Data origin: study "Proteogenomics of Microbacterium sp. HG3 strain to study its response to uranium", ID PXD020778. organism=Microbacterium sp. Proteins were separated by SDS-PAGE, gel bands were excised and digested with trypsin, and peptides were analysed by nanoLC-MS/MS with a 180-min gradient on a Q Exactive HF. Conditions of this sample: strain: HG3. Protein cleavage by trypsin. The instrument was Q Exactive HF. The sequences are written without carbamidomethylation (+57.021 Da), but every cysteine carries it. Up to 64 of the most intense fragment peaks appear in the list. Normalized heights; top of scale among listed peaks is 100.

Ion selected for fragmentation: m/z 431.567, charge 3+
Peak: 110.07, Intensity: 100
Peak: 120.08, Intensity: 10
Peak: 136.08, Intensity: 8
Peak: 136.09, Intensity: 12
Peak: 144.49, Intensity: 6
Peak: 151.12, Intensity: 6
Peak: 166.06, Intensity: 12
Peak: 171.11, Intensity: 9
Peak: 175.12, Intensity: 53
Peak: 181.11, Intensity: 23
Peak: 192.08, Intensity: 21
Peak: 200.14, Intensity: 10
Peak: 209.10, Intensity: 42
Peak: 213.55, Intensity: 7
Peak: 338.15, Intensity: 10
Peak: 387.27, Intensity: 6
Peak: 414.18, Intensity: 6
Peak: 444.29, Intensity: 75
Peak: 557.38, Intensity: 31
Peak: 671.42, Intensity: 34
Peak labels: 110.07 = imm(H) | 120.08 = imm(F) | 171.11 = int. IG | 175.12 = y_1 | 181.11 = a_2 | 209.10 = b_2 | 338.15 = b_3 | 387.27 = y_3 | 414.18 = int. HEF | 444.29 = y_4 | 557.38 = y_5 | 671.42 = y_6
Peptide: AHEFHNIGLVR
Posterior probability: 99%
Mods: none | Calculated mass: 1291.6786 Da | Share of listed intensity explained: 83% | Backbone bonds with an ion: 7 of 10 | Residues the ladder does not order: A1-H2, F4-H5, L9-V10